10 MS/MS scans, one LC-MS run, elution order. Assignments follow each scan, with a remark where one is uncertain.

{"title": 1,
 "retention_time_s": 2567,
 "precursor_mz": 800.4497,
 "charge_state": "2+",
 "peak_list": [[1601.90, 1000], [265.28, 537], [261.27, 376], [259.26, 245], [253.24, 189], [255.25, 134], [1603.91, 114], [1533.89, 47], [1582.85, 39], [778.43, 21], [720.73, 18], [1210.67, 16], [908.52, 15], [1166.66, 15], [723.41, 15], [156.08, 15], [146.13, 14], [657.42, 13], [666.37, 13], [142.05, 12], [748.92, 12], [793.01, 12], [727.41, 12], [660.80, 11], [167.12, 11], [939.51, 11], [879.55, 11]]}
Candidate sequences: no peptide assigned

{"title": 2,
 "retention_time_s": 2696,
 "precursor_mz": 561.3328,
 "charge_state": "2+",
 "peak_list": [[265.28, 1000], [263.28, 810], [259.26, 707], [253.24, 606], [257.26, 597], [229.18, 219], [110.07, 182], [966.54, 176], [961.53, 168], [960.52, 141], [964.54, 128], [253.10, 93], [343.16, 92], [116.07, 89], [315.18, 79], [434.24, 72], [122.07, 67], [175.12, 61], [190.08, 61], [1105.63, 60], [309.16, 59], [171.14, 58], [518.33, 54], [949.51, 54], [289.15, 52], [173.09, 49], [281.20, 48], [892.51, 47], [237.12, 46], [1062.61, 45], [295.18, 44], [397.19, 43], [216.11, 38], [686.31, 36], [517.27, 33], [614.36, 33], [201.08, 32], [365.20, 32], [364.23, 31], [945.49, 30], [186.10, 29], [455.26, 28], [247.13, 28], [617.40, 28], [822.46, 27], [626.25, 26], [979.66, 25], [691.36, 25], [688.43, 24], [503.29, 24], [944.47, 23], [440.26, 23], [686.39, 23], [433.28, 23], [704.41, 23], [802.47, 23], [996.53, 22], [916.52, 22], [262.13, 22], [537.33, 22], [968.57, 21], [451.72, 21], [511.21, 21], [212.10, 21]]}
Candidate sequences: {"[TMTpro]-NVVAATSR": 0.30, "something else": 0.70}
What each peak is:
y1+	175.12
y4+	434.24
b2+	518.33
b3+	617.40
y7-NH3+	686.39
b4+	688.43

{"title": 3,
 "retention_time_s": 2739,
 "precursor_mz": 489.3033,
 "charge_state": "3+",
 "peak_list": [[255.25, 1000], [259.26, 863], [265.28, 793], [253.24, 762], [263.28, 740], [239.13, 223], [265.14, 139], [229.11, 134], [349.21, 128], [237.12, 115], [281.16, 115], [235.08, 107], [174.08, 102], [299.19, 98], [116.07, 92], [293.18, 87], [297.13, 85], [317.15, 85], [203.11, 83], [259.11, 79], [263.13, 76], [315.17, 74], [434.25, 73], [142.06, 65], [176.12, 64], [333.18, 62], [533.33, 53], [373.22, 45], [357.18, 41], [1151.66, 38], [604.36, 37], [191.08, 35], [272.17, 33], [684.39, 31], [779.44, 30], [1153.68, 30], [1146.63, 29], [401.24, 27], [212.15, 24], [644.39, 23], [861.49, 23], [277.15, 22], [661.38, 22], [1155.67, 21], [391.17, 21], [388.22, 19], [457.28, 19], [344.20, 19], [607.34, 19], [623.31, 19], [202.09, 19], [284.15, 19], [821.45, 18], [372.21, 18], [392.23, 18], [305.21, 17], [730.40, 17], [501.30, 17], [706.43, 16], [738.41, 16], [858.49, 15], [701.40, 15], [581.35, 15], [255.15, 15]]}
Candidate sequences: {"[TMTpro]-EVAGTK[TMTpro]PR": 0.60, "something else": 0.40}
What each peak is:
y2-NH3+	255.15
y2+	272.17
b1+	434.25
b2+	533.33
b3+	604.36
b4+	661.38

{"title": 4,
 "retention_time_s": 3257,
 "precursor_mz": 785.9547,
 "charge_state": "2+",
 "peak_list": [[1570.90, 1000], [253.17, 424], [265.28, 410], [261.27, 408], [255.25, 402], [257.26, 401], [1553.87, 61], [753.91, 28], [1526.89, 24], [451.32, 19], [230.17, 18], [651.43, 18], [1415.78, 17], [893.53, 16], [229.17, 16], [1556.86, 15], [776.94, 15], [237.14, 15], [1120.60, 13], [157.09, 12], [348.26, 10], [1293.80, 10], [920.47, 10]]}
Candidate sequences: {"[TMTpro]-FPEGANSIK[TMTpro]": 0.70, "something else": 0.30}
What each peak is:
y1+	451.32
y3+	651.43
prec-H2O++	776.94
y6+	893.53
b6+	920.47
prec+	1570.90

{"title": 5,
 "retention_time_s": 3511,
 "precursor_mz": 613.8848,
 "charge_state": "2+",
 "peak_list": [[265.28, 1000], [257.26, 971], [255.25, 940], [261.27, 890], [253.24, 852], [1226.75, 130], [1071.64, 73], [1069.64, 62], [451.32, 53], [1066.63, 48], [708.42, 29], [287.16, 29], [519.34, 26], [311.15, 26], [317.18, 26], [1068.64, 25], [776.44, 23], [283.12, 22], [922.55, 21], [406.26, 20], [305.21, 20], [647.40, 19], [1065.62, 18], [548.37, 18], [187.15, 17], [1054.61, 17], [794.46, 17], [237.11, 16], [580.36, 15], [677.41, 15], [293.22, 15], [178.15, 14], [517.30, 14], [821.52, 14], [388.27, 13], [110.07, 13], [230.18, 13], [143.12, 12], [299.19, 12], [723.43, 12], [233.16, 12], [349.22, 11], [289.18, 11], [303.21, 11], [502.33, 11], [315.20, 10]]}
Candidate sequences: no peptide assigned

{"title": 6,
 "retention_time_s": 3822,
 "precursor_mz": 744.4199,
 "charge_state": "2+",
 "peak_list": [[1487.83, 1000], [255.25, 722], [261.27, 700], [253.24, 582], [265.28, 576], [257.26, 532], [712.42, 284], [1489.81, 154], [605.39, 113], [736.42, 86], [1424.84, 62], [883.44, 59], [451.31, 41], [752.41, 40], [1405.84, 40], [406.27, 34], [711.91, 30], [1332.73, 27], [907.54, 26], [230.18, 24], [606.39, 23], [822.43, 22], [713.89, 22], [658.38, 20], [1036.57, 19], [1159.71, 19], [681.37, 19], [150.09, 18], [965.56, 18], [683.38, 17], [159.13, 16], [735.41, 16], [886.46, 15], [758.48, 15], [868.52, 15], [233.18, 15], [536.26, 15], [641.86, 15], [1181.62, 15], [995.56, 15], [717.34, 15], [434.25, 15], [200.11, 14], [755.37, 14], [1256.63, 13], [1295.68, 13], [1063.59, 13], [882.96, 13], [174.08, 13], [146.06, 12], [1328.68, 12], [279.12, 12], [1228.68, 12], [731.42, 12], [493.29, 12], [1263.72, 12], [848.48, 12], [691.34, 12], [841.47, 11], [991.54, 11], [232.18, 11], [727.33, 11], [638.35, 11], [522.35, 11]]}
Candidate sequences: {"[TMTpro]-TSTSAMPGK[TMTpro]": 0.35, "something else": 0.65}
What each peak is:
b2+	493.29
y3+	605.39
b4+	681.37
prec-H2O++	735.41
b5+	752.41
b6+	883.44
y7+	995.56
prec+	1487.83

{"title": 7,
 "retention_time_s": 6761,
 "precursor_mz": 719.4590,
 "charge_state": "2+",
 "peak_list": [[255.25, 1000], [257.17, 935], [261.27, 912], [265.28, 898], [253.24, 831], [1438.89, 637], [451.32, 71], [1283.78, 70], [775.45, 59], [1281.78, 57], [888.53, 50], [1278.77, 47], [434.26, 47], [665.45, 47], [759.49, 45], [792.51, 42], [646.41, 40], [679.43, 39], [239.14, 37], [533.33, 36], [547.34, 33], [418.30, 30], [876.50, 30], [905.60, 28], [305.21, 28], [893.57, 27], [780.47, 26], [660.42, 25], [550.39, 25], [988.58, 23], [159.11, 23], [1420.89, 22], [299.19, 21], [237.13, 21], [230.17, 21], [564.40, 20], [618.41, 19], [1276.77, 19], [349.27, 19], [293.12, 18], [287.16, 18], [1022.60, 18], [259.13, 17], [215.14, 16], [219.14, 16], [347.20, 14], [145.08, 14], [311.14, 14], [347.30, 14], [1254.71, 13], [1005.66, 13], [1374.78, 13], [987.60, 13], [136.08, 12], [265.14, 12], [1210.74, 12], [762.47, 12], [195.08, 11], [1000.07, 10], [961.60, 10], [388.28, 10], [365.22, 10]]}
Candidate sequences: {"[TMTpro]-EVLLEVK[TMTpro]": 0.85, "something else": 0.15}
Calculated monoisotopic mass: 1436.9100 Da
What each peak is:
whole tag	305.21
b1+	434.26
y1+	451.32
b2+	533.33
y2+	550.39
a3+	618.41
b3+	646.41
y3+	679.43
b4+	759.49
y4+	792.51
b5+	888.53
y5+	905.60
b6+	987.60

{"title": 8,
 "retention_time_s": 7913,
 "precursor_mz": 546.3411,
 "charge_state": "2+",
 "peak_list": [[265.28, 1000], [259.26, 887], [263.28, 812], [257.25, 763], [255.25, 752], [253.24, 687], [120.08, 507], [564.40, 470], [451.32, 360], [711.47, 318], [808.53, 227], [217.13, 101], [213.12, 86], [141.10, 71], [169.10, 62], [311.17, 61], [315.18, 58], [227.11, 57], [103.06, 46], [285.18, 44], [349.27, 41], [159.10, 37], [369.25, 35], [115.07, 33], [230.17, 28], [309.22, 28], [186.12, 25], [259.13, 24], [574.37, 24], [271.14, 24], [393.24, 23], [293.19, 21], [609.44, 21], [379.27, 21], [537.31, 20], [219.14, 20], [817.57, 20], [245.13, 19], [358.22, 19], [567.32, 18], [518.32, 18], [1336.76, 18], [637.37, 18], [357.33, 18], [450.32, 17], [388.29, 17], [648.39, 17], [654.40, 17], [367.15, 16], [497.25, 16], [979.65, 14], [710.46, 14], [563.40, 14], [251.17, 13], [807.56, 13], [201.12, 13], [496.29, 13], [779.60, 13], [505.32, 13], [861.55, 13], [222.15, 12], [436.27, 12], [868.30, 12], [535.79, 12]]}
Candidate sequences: {"[Acetyl]-AVAPFLK[TMTpro]": 0.80, "something else": 0.20}
What each peak is:
imm F	120.08
b2+	213.12
y1+	451.32
y2+	564.40
y3+	711.47
y4+	808.53

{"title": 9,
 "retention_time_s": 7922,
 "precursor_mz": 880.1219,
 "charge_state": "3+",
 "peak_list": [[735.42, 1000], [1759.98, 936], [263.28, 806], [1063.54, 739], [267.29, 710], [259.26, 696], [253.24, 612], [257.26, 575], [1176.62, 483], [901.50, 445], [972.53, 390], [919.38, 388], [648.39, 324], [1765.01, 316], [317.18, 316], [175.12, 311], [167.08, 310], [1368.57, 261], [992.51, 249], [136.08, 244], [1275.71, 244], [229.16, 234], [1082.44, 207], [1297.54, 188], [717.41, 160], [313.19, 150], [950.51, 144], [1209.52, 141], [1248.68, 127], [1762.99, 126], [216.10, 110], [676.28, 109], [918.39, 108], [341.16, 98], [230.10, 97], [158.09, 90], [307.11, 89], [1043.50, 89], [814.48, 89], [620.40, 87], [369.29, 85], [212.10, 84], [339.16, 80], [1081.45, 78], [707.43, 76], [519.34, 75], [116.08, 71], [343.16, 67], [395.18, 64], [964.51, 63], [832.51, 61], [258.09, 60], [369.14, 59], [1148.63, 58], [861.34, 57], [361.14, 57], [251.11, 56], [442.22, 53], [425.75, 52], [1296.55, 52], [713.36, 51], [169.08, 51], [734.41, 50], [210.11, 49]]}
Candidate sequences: {"[TMTpro]-TLTSQDVQALAYGLC[Carbamidomethyl]PSQPER": 0.75, "something else": 0.25}
What each peak is:
imm Y	136.08
y1-NH3+	158.09
y1+	175.12
b2+	519.34
b3+	620.40
b4+	707.43
y6+	713.36
b6+	950.51
y9+	1043.50
b9+	1248.68

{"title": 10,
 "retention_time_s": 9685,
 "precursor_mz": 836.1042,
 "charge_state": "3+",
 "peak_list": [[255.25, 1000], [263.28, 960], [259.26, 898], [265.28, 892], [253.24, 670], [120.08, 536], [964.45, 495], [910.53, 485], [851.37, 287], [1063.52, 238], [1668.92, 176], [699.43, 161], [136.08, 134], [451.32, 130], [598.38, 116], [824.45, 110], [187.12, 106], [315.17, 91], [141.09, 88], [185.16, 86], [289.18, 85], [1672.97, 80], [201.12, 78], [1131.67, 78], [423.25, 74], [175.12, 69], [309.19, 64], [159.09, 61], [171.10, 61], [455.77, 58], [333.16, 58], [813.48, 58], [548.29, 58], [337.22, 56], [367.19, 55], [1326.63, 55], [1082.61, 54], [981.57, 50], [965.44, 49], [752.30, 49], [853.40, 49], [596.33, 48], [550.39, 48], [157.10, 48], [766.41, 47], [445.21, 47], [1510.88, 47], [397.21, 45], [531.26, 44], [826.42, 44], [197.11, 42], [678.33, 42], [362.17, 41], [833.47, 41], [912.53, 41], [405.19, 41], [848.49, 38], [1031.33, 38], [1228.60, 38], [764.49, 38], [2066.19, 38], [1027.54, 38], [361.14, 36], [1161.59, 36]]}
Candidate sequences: {"[TMTpro]-QLGC[Carbamidomethyl]GEGLGAYDAPAPGHK[TMTpro]": 0.60, "something else": 0.40}
What each peak is:
y1+	451.32
y6++	455.77
y5+	813.48
y6+	910.53
y7+	981.57

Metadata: In terms of species, the sample is from Cricetulus griseus. Conditions of this sample: run type: fraction series; strain: CHO-K1 GS; material: cells; extract: tryptic peptides, high pH reversed-phase fraction; fraction: fraction 3. The protein sample was treated with trypsin for digestion. Instrument used: timsTOF Pro.